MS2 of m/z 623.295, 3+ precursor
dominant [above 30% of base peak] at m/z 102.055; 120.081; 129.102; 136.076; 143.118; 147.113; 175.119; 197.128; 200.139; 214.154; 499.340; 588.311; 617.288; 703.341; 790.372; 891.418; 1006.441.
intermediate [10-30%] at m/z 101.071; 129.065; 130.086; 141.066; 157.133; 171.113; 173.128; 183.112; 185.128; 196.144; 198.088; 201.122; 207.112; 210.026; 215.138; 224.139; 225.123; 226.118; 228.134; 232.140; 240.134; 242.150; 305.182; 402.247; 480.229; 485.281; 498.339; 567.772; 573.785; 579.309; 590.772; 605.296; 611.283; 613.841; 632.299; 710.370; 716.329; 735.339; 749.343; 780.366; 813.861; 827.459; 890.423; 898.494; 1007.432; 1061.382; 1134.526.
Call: QLESFEKDTSN[Deamidated]GENIR (prob. 0.99)
Intensity explained: 48%
Backbone bonds with an ion: 11 of 15
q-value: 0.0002
Measured neutral mass: 1866.863 Da
Stretches of unproven order: Q1-L2, S4-F5, G12-E13, N14-I15
Marked peaks: y1 = 175.119 | prec-H2O+++ = 617.288 | y5 = 588.311 | immonium E = 102.055 | immonium F = 120.081 | y7 = 790.372 | int. NI-CO = 200.139 | y9 = 1006.441 | y6 = 703.341 | a2 = 214.154 | y8 = 891.418 | b6-H2O = 716.329 | y14++ = 813.861 | a1 = 101.071 | y13++ = 749.343 | b2-NH3 = 225.123 | y10++ = 567.772 | int. NI = 228.134 | y11++ = 632.299 | y3 = 402.247 | b2-H2O = 224.139 | y10 = 1134.526 | b5 = 605.296 | b2 = 242.150 | b8-H2O++ = 480.229

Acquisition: Taxon: Marchantia polymorpha. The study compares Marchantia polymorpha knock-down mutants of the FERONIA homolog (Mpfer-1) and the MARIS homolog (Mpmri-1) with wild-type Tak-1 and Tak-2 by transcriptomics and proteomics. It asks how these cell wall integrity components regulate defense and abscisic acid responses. Recorded for this sample: run type: fraction series; material: thallus with rhizoids; pooled conditions: Tak-1, Tak-2, Mpfer-1, Mpmri-1; extract: strong cation exchange fractionation; fraction: SCX fraction 7. Digestion was done with trypsin. For these measurements the instrument was Q Exactive Plus and fragmentation was done by HCD.